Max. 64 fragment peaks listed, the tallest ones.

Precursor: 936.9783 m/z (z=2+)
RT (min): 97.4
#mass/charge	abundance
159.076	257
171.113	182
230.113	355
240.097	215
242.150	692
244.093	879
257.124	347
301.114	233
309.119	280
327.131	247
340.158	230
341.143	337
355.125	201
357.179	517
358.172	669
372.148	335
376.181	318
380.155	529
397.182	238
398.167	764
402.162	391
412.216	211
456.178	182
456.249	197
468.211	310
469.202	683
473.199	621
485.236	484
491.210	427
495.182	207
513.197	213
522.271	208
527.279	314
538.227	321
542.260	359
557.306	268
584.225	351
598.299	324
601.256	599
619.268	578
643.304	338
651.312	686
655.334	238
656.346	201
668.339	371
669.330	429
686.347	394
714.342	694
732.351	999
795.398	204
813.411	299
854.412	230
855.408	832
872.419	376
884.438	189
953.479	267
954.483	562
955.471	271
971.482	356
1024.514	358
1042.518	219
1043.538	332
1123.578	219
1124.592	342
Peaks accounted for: 376.181 -> y4 | 491.210 -> y5 | 619.268 -> y6 | 732.351 -> y7 | 257.124 -> b2 | 686.347 -> b7 | 872.419 -> b8 | 971.482 -> b9 | 1042.518 -> b10 | 230.113 -> y3-H2O | 358.172 -> y4-H2O | 473.199 -> y5-H2O | 601.256 -> y6-H2O | 714.342 -> y7-H2O | 813.411 -> y8-H2O | 884.438 -> y9-H2O | 240.097 -> b2-NH3 | 327.131 -> b3-NH3 | 397.182 -> b4-H2O | 398.167 -> b4-NH3 | 469.202 -> b5-NH3 | 668.339 -> b7-H2O | 669.330 -> b7-NH3 | 854.412 -> b8-H2O | 855.408 -> b8-NH3 | 953.479 -> b9-H2O | 1024.514 -> b10-H2O | 1123.578 -> b11-H2O | 159.076 -> SA internal | 171.113 -> VA internal | 242.150 -> LQ internal | 244.093 -> QD internal | 301.114 -> DQG internal | 357.179 -> LQD internal | 372.148 -> QDQ internal | 402.162 -> DQGT internal | 485.236 -> LQDQ internal
Best match: QQSAASLWVAVLQDQGTA
Match confidence: almost certain, 99%
Modifications: none; Chemical formula: C81H129N23O28; Calculated mass: 1871.9377 Da; Explained intensity: 66%; Cleavages seen: 9 of 17; Protein: Glycoside hydrolase family 76 protein (SMACR_00173, A0A8S8ZCU4); Measured neutral mass: 1871.942 Da

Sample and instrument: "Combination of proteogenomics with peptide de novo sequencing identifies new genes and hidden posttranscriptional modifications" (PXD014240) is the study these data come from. organism=Sordaria macrospora. Experimental condition: strain: R19027 (wild type); genotype: wild type; genome: PRJNA391581; material: mycelium; time: 7 days; medium: BMM liquid medium; method: trypsin digestion, pH 8. Protein digestion was performed with trypsin.